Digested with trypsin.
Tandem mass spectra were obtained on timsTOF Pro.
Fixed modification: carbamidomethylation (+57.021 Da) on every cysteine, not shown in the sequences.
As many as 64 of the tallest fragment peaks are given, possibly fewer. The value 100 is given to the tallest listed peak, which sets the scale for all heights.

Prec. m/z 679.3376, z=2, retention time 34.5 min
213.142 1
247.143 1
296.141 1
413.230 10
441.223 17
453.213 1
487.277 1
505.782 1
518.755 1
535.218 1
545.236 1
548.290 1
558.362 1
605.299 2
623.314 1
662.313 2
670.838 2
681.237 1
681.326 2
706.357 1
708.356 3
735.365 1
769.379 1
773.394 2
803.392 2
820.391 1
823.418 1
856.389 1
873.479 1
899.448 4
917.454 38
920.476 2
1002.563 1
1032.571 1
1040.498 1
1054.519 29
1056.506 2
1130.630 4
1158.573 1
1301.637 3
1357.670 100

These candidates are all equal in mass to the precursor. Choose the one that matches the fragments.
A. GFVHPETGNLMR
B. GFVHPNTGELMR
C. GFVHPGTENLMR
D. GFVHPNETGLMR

Option B. A count of matched b and y ions gives 4 for A, 7 for B, 4 for C and 5 for D.

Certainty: 99%
Assignments:
413.230	a4
441.223	b4
518.755	y9-H2O++
548.290	y4
605.299	y5
706.357	y6
735.365	b7-H2O
820.391	y7
899.448	y8-H2O
917.454	y8
1054.519	y9
1357.670	precursor